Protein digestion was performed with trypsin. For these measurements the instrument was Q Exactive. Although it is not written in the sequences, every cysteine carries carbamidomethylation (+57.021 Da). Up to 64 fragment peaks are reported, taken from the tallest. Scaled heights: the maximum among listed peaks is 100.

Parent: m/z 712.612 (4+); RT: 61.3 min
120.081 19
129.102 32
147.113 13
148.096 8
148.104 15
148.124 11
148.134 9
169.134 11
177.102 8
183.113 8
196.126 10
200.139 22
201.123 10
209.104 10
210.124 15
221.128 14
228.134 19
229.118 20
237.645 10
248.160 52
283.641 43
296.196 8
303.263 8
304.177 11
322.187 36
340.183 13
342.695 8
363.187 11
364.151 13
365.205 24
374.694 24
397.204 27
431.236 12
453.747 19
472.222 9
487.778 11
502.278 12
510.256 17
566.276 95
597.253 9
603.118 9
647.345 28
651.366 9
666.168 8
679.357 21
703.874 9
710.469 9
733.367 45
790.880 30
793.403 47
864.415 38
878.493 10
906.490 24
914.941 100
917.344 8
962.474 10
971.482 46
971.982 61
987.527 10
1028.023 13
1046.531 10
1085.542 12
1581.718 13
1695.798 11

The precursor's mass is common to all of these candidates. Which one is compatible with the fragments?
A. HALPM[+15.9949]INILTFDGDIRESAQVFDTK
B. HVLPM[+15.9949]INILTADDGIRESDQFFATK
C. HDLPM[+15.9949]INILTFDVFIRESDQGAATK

Option A: HALPM[+15.9949]INILTFDGDIRESAQVFDTK. b and y ions matched in the spectrum: 22 for A, 3 for B and 2 for C.

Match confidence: very strong
Matched peaks:
147.113 y1+
248.160 y2+
363.187 y3+
510.256 y4+
647.345 y11++
733.367 y13++
790.880 y14++
864.415 y15++
914.941 y16++
971.482 y17++
1028.023 y18++
209.104 b2+
322.187 b3+
210.124 b4++
566.276 b5+
283.641 b5++
679.357 b6+
340.183 b6++
793.403 b7+
397.204 b7++
906.490 b8+
453.747 b8++
129.102 y1-H2O+
962.474 y17-H2O++
304.177 b3-H2O+
502.278 b5-CH4SO+
651.366 a6+
878.493 a8+
200.139 internal-IN-CO
201.123 internal-DI-CO
228.134 internal-IN
229.118 internal-DI
364.151 internal-TFD
472.222 internal-PM[+15.9949]IN
120.081 imm. F
971.982 y17++ isotope